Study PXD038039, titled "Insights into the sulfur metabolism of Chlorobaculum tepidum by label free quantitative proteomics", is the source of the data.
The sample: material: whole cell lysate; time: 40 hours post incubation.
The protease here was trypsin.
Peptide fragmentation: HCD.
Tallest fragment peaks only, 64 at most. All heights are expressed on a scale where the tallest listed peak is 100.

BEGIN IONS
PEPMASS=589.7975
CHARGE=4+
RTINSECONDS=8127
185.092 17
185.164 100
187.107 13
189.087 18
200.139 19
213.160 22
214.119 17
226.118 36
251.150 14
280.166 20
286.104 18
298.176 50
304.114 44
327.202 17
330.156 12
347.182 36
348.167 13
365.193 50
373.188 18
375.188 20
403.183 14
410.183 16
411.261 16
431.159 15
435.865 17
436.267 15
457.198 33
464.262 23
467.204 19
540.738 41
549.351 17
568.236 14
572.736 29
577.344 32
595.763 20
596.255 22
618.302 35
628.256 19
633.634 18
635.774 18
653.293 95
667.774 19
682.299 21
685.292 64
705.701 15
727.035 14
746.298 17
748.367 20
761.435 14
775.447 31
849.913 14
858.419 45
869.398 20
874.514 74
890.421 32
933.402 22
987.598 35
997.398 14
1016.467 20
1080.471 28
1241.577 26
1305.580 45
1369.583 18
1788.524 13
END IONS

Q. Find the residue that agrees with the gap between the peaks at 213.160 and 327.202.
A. The step is 114.042; asparagine (N) has residue mass 114.043 and matches it.

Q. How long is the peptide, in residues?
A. It has 21 residues.

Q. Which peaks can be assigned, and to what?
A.
746.298 y(6)
997.398 y(9) +GGH
572.736 y(10)^2+ +F
1369.583 y(12) +PQ
685.292 y(12)^2+
457.198 y(12)^3+
890.421 y(16)^2+
748.367 y(20)^3+
213.160 b(2) +IV
327.202 b(3) +N
577.344 b(5) +IH
761.435 b(7) +PS
874.514 b(8) +L
987.598 b(9) +L
682.299 y(6)-CH4SO
933.402 y(9)-CH4SO
1080.471 y(10)-CH4SO
540.738 y(10)-CH4SO^2+
628.256 y(11)-NH3^2+
1305.580 y(12)-CH4SO
653.293 y(12)-CH4SO^2+
858.419 y(16)-CH4SO^2+
185.164 a(2)
549.351 a(5)
280.166 int. PSL-H2O
298.176 int. PSL
365.193 int. NIH
373.188 int. PQF
411.261 int. PSLL
464.262 int. VNIH

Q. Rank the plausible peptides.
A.
1. IVNIHPSLLPQFGGHGM[Oxidation]YGM[Oxidation]R [0.99]

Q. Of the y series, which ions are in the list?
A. y6, y9, y10, y12, y16 and y20.